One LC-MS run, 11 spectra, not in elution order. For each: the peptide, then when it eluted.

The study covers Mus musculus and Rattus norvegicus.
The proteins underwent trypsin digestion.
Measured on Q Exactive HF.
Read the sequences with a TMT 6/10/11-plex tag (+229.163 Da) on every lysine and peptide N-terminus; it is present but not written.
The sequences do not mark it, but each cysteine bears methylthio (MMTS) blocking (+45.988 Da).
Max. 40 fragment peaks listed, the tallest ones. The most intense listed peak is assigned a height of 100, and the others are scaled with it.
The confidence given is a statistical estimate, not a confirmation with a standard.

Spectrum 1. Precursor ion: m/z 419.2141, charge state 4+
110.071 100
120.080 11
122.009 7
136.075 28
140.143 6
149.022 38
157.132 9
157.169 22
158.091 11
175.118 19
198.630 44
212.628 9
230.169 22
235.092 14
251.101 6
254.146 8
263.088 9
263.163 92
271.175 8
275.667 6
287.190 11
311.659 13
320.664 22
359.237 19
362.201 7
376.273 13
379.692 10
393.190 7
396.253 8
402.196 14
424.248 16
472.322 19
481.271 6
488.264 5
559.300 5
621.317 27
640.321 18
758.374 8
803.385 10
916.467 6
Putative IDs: {"GHTDYIHCLALR": "99%"}
Peak annotations:
110.071 100 imm. H
120.080 11 unassigned
122.009 7 unassigned
136.075 28 imm. Y
140.143 6 unassigned
149.022 38 unassigned
157.132 9 unassigned
157.169 22 unassigned
158.091 11 y(1)-17
175.118 19 y(1)
198.630 44 unassigned
212.628 9 b(2)(2+)
230.169 22 tag ion
235.092 14 internal CL-28
251.101 6 unassigned
254.146 8 b(3)-18(2+)
263.088 9 internal CL
263.163 92 unassigned
271.175 8 y(2)-17
275.667 6 unassigned
287.190 11 b(1)
311.659 13 b(4)-18(2+)
320.664 22 b(4)(2+)
359.237 19 y(3)
362.201 7 unassigned
376.273 13 unassigned
379.692 10 y(6)(2+)
393.190 7 b(5)-18(2+)
396.253 8 a(2)
402.196 14 b(5)(2+)
424.248 16 b(2)
472.322 19 y(4)
481.271 6 unassigned
488.264 5 unassigned
559.300 5 unassigned
621.317 27 y(5)
640.321 18 b(4)
758.374 8 y(6)
803.385 10 b(5)
916.467 6 b(6)
Recorded at 125.5 min

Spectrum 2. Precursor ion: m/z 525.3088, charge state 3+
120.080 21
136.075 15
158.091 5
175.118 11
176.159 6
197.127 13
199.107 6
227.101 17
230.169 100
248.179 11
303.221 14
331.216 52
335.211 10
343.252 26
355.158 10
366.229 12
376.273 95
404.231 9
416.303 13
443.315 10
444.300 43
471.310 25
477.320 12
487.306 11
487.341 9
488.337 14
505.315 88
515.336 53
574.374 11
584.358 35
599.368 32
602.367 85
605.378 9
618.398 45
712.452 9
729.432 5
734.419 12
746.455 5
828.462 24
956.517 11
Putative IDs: {"TLASPEQLEK": "99%"}
Peak annotations:
120.080 21 unassigned
136.075 15 unassigned
158.091 5 unassigned
175.118 11 unassigned
176.159 6 unassigned
197.127 13 unassigned
199.107 6 internal PE-28
227.101 17 internal PE
230.169 100 tag ion
248.179 11 unassigned
303.221 14 a(1)
331.216 52 b(1)
335.211 10 unassigned
343.252 26 unassigned
355.158 10 internal PEQ
366.229 12 unassigned
376.273 95 y(1)
404.231 9 unassigned
416.303 13 a(2)
443.315 10 unassigned
444.300 43 b(2)
471.310 25 unassigned
477.320 12 unassigned
487.306 11 y(2)-18
487.341 9 a(3)
488.337 14 unassigned
505.315 88 y(2)
515.336 53 b(3)
574.374 11 a(4)
584.358 35 b(4)-18
599.368 32 unassigned
602.367 85 b(4)
605.378 9 unassigned
618.398 45 y(3)
712.452 9 unassigned
729.432 5 y(4)-17
734.419 12 unassigned
746.455 5 y(4)
828.462 24 b(6)
956.517 11 b(7)
Recorded at 124.3 min

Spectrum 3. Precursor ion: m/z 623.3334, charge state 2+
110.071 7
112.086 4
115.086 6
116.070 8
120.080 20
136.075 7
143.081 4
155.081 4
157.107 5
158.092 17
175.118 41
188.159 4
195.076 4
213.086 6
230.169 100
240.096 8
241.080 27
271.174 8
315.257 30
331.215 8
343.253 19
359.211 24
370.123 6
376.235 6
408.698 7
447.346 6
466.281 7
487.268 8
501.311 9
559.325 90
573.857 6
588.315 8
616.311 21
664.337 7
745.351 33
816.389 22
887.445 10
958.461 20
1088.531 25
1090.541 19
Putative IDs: {"EQEEAAALR": "99%"}
Peak annotations:
110.071 7 unassigned
112.086 4 imm. R-17
115.086 6 unassigned
116.070 8 unassigned
120.080 20 unassigned
136.075 7 unassigned
143.081 4 unassigned
155.081 4 unassigned
157.107 5 y(1)-18
158.092 17 y(1)-17
175.118 41 y(1)
188.159 4 unassigned
195.076 4 unassigned
213.086 6 unassigned
230.169 100 tag ion
240.096 8 unassigned
241.080 27 unassigned
271.174 8 y(2)-17
315.257 30 unassigned
331.215 8 a(1)
343.253 19 unassigned
359.211 24 b(1)
370.123 6 unassigned
376.235 6 unassigned
408.698 7 unassigned
447.346 6 unassigned
466.281 7 unassigned
487.268 8 b(2)
501.311 9 y(5)
559.325 90 unassigned
573.857 6 unassigned
588.315 8 a(3)
616.311 21 b(3)
664.337 7 unassigned
745.351 33 b(4)
816.389 22 b(5)
887.445 10 y(8)
958.461 20 b(7)
1088.531 25 unassigned
1090.541 19 unassigned
Recorded at 70.5 min

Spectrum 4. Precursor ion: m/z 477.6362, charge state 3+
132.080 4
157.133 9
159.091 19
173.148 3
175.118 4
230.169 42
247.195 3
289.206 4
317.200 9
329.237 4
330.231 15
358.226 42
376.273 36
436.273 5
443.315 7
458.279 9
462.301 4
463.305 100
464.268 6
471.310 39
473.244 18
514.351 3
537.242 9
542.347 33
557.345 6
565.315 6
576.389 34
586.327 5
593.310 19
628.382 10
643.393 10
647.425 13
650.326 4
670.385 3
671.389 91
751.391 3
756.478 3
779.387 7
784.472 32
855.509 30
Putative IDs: {"QLAELAISK": "99%"}
Peak annotations:
132.080 4 unassigned
157.133 9 unassigned
159.091 19 unassigned
173.148 3 unassigned
175.118 4 unassigned
230.169 42 tag ion
247.195 3 unassigned
289.206 4 unassigned
317.200 9 unassigned
329.237 4 unassigned
330.231 15 a(1)
358.226 42 b(1)
376.273 36 y(1)
436.273 5 y(6)-18(2+)
443.315 7 a(2)
458.279 9 unassigned
462.301 4 unassigned
463.305 100 y(2)
464.268 6 unassigned
471.310 39 b(2)
473.244 18 unassigned
514.351 3 a(3)
537.242 9 unassigned
542.347 33 b(3)
557.345 6 unassigned
565.315 6 unassigned
576.389 34 y(3)
586.327 5 unassigned
593.310 19 unassigned
628.382 10 unassigned
643.393 10 a(4)
647.425 13 y(4)
650.326 4 unassigned
670.385 3 unassigned
671.389 91 b(4)
751.391 3 unassigned
756.478 3 a(5)
779.387 7 unassigned
784.472 32 b(5)
855.509 30 b(6)
Likely also present: SFEWLSQM[Oxidation]R [z=3] - y(1) 175.118, b(2) 464.268, y(4) 537.242, b(3) 593.310, y(5) 650.326, b(4) 779.387
Recorded at 150.7 min

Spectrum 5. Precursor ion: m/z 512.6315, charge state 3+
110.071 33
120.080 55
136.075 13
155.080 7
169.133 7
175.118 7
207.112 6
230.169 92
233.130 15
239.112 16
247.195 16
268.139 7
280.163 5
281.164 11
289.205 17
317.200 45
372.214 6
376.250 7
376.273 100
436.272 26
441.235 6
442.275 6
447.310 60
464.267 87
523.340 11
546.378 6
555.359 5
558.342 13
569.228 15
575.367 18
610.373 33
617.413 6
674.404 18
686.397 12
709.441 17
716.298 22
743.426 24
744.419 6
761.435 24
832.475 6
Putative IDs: {"SFPLSAEQAK": "99%"}
Peak annotations:
110.071 33 unassigned
120.080 55 imm. F
136.075 13 unassigned
155.080 7 unassigned
169.133 7 unassigned
175.118 7 unassigned
207.112 6 unassigned
230.169 92 tag ion
233.130 15 unassigned
239.112 16 unassigned
247.195 16 unassigned
268.139 7 unassigned
280.163 5 unassigned
281.164 11 unassigned
289.205 17 a(1)
317.200 45 b(1)
372.214 6 unassigned
376.250 7 unassigned
376.273 100 y(1)
436.272 26 a(2)
441.235 6 unassigned
442.275 6 unassigned
447.310 60 y(2)
464.267 87 b(2)
523.340 11 unassigned
546.378 6 unassigned
555.359 5 unassigned
558.342 13 y(3)-17
569.228 15 unassigned
575.367 18 y(3)
610.373 33 unassigned
617.413 6 unassigned
674.404 18 b(4)
686.397 12 y(4)-18
709.441 17 unassigned
716.298 22 unassigned
743.426 24 b(5)-18
744.419 6 unassigned
761.435 24 b(5)
832.475 6 b(6)
Recorded at 128.6 min

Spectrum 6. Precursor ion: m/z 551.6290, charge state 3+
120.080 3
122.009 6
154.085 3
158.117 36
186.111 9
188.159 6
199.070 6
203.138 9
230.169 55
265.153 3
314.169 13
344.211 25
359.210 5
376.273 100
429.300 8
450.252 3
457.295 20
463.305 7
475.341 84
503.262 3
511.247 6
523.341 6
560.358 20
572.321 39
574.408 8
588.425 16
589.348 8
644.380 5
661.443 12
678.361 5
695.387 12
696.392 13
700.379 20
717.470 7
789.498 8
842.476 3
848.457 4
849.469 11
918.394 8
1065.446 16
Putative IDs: {"NIDQCSEIVK": "99%"}
Peak annotations:
120.080 3 unassigned
122.009 6 unassigned
154.085 3 unassigned
158.117 36 unassigned
186.111 9 unassigned
188.159 6 unassigned
199.070 6 unassigned
203.138 9 unassigned
230.169 55 tag ion
265.153 3 unassigned
314.169 13 unassigned
344.211 25 b(1)
359.210 5 unassigned
376.273 100 y(1)
429.300 8 a(2)
450.252 3 unassigned
457.295 20 b(2)
463.305 7 unassigned
475.341 84 y(2)
503.262 3 unassigned
511.247 6 unassigned
523.341 6 unassigned
560.358 20 unassigned
572.321 39 b(3)
574.408 8 unassigned
588.425 16 y(3)
589.348 8 unassigned
644.380 5 unassigned
661.443 12 unassigned
678.361 5 unassigned
695.387 12 unassigned
696.392 13 unassigned
700.379 20 b(4)
717.470 7 y(4)
789.498 8 unassigned
842.476 3 unassigned
848.457 4 unassigned
849.469 11 unassigned
918.394 8 b(6)-18
1065.446 16 b(7)
Recorded at 155.9 min

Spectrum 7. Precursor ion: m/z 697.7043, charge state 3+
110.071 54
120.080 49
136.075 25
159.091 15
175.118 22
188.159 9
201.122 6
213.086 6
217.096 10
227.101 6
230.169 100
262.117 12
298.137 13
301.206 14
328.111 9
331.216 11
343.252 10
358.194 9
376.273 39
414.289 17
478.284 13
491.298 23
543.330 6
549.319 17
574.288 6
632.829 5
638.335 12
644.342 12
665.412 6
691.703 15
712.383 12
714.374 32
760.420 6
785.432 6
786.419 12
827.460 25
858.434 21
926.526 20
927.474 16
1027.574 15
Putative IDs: {"TFAYTNHTVLPEALER": "99%"}
Peak annotations:
110.071 54 imm. H
120.080 49 imm. F
136.075 25 imm. Y
159.091 15 unassigned
175.118 22 y(1)
188.159 9 unassigned
201.122 6 internal TV
213.086 6 unassigned
217.096 10 unassigned
227.101 6 internal PE
230.169 100 tag ion
262.117 12 unassigned
298.137 13 internal PEA
301.206 14 unassigned
328.111 9 unassigned
331.216 11 b(1)
343.252 10 unassigned
358.194 9 unassigned
376.273 39 unassigned
414.289 17 unassigned
478.284 13 b(2)
491.298 23 unassigned
543.330 6 unassigned
549.319 17 b(3)
574.288 6 b(8)-18(2+)
632.829 5 b(9)(2+)
638.335 12 unassigned
644.342 12 unassigned
665.412 6 unassigned
691.703 15 precursor-18(3+)
712.383 12 b(4)
714.374 32 y(6)
760.420 6 unassigned
785.432 6 unassigned
786.419 12 unassigned
827.460 25 y(7)
858.434 21 unassigned
926.526 20 y(8)
927.474 16 b(6)
1027.574 15 y(9)
Recorded at 143.6 min

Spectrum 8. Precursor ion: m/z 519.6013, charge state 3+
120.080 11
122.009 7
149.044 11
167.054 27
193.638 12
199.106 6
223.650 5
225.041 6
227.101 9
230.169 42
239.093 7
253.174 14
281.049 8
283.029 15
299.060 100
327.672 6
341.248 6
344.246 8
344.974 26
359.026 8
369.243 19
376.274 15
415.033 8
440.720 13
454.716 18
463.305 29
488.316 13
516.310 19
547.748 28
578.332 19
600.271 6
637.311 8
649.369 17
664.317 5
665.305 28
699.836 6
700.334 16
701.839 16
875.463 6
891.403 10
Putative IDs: {"RFCPEADSK": "99%"}
Peak annotations:
120.080 11 imm. F
122.009 7 unassigned
149.044 11 unassigned
167.054 27 unassigned
193.638 12 b(1)(2+)
199.106 6 unassigned
223.650 5 unassigned
225.041 6 unassigned
227.101 9 unassigned
230.169 42 tag ion
239.093 7 unassigned
253.174 14 unassigned
281.049 8 unassigned
283.029 15 unassigned
299.060 100 unassigned
327.672 6 unassigned
341.248 6 unassigned
344.246 8 unassigned
344.974 26 unassigned
359.026 8 unassigned
369.243 19 unassigned
376.274 15 y(1)
415.033 8 unassigned
440.720 13 unassigned
454.716 18 b(5)(2+)
463.305 29 y(2)
488.316 13 unassigned
516.310 19 b(2)-17
547.748 28 b(7)(2+)
578.332 19 y(3)
600.271 6 unassigned
637.311 8 unassigned
649.369 17 y(4)
664.317 5 b(3)-18
665.305 28 b(3)-17
699.836 6 unassigned
700.334 16 unassigned
701.839 16 unassigned
875.463 6 y(6)
891.403 10 b(5)-17
Recorded at 99.5 min

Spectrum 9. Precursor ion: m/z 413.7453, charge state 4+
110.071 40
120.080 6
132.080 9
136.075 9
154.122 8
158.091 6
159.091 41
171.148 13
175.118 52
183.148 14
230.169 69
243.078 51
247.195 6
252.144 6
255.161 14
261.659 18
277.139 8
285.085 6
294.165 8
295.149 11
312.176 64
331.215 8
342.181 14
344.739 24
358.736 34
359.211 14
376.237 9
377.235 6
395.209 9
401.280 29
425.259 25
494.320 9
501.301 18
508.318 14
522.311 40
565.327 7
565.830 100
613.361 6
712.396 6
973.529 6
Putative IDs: {"EKIWDPIHR": "99%"}
Peak annotations:
110.071 40 imm. H
120.080 6 unassigned
132.080 9 unassigned
136.075 9 unassigned
154.122 8 unassigned
158.091 6 y(1)-17
159.091 41 imm. W
171.148 13 unassigned
175.118 52 y(1)
183.148 14 unassigned
230.169 69 tag ion
243.078 51 unassigned
247.195 6 unassigned
252.144 6 unassigned
255.161 14 unassigned
261.659 18 y(4)(2+)
277.139 8 unassigned
285.085 6 unassigned
294.165 8 y(2)-18
295.149 11 y(2)-17
312.176 64 y(2)
331.215 8 a(1)
342.181 14 unassigned
344.739 24 unassigned
358.736 34 b(2)(2+)
359.211 14 b(1)
376.237 9 unassigned
377.235 6 unassigned
395.209 9 unassigned
401.280 29 unassigned
425.259 25 y(3)
494.320 9 unassigned
501.301 18 unassigned
508.318 14 b(4)(2+)
522.311 40 y(4)
565.327 7 unassigned
565.830 100 b(5)(2+)
613.361 6 unassigned
712.396 6 unassigned
973.529 6 unassigned
Recorded at 108.3 min

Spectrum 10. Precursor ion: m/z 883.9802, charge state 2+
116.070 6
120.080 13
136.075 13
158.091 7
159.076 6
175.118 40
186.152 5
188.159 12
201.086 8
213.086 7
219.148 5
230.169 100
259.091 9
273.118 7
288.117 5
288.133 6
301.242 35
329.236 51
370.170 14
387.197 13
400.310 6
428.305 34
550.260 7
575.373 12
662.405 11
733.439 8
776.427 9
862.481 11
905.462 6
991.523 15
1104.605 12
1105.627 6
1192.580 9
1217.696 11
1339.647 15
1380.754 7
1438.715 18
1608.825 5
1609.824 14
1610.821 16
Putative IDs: {"VVFSAEELIYPDR": "99%"}
Peak annotations:
116.070 6 unassigned
120.080 13 imm. F
136.075 13 imm. Y
158.091 7 y(1)-17
159.076 6 internal SA
175.118 40 y(1)
186.152 5 unassigned
188.159 12 unassigned
201.086 8 internal AE
213.086 7 internal PD
219.148 5 unassigned
230.169 100 tag ion
259.091 9 internal EE
273.118 7 y(2)-17
288.117 5 internal SAE
288.133 6 unassigned
301.242 35 a(1)
329.236 51 b(1)
370.170 14 y(3)-17
387.197 13 y(3)
400.310 6 a(2)
428.305 34 b(2)
550.260 7 y(4)
575.373 12 b(3)
662.405 11 b(4)
733.439 8 b(5)
776.427 9 y(6)
862.481 11 b(6)
905.462 6 y(7)
991.523 15 b(7)
1104.605 12 b(8)
1105.627 6 unassigned
1192.580 9 y(10)
1217.696 11 b(9)
1339.647 15 y(11)
1380.754 7 b(10)
1438.715 18 y(12)
1608.825 5 unassigned
1609.824 14 unassigned
1610.821 16 unassigned
Recorded at 169.0 min

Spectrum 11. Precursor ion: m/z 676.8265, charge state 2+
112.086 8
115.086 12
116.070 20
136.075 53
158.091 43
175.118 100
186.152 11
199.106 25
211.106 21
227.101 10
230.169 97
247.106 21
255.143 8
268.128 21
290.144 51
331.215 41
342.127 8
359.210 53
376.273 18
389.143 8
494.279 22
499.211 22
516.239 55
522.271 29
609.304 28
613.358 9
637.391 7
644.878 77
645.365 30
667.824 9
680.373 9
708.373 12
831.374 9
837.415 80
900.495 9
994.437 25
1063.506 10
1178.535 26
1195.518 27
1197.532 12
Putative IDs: {"EYSVEPEDR": "99%"}
Peak annotations:
112.086 8 imm. R-17
115.086 12 unassigned
116.070 20 unassigned
136.075 53 imm. Y
158.091 43 y(1)-17
175.118 100 y(1)
186.152 11 unassigned
199.106 25 internal EP-28
211.106 21 unassigned
227.101 10 internal EP
230.169 97 tag ion
247.106 21 unassigned
255.143 8 unassigned
268.128 21 unassigned
290.144 51 y(2)
331.215 41 a(1)
342.127 8 internal PED
359.210 53 b(1)
376.273 18 unassigned
389.143 8 unassigned
494.279 22 a(2)
499.211 22 y(4)-17
516.239 55 y(4)
522.271 29 b(2)
609.304 28 b(3)
613.358 9 unassigned
637.391 7 unassigned
644.878 77 unassigned
645.365 30 unassigned
667.824 9 precursor-18(2+)
680.373 9 a(4)
708.373 12 b(4)
831.374 9 y(7)
837.415 80 b(5)
900.495 9 unassigned
994.437 25 y(8)
1063.506 10 b(7)
1178.535 26 b(8)
1195.518 27 unassigned
1197.532 12 unassigned
Recorded at 81.1 min